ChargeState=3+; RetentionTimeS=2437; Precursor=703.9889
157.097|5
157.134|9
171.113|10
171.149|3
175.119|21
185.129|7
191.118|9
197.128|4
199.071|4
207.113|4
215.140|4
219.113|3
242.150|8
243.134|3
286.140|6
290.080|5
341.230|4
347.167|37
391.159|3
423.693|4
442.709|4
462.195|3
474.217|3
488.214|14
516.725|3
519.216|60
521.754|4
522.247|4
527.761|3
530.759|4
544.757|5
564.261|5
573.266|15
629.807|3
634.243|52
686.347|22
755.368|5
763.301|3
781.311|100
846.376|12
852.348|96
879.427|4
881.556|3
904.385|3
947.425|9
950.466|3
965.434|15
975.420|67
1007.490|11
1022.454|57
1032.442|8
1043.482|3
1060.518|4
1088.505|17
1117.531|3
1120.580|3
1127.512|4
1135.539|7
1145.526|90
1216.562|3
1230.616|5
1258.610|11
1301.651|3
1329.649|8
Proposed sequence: ALRETDC[Carbamidomethyl]ELGLAFDGDGDR
Assignment confidence: 99%
Modifications: carbamidomethylation on C7 | Formula: C86H136N26O34S | Monoisotopic mass: 2108.9433 Da | Explained intensity: 89% | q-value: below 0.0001 | Protein's organism: Cupriavidus necator | Precursor neutral mass: 2108.945 Da | Stretches of unproven order: A1-L2, E4-D6, G17-D18
Identified fragments: 157.13 a2+, 171.11 int LG, 175.12 y1+, 185.13 b2+, 191.12 int AF-CO, 215.14 int EL-CO, 219.11 int AF, 242.15 int GLA, 243.13 int EL, 290.08 int C[Carbamidomethyl]E, 341.23 b3+, 347.17 y3+, 391.16 y7++, 423.69 b7++, 462.20 y4+, 474.22 y9-H2O++, 488.21 b8++, 519.22 y5+, 544.76 b9++, 564.26 b10-H2O++, 573.27 b10++, 629.81 b11++, 634.24 y6+, 686.35 b6+, 763.30 y7-H2O+, 781.31 y7+, 846.38 b7+, 852.35 y8+, 947.43 y9-H2O+, 965.43 y9+, 975.42 b8+, 1022.45 y10+, 1088.51 b9+, 1117.53 y11-H2O+, 1127.51 b10-H2O+, 1135.54 y11+, 1145.53 b10+, 1230.62 a11+, 1258.61 b11+, 1301.65 a12+, 1329.65 b12+
Looks chimeric with: GVEIGAGFDSVAQR, 2+, precursor 703.36. Ions: 157.10 b2+, 286.14 b3+, 879.43 y8+, 950.47 y9+, 1007.49 y10+, 1120.58 y11+

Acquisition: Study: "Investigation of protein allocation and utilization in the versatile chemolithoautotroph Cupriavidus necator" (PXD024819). The sample is from Cupriavidus necator H16. Sample conditions: strain: H16 (DSM 428); genome: GCA_000009285.2; material: whole cells; setting: chemostat steady state; medium: minimal medium, ammonium limitation (fructose carbon source); dilution rate: 0.25 per hour. Protease: trypsin. Instrument: Q Exactive HF, HCD.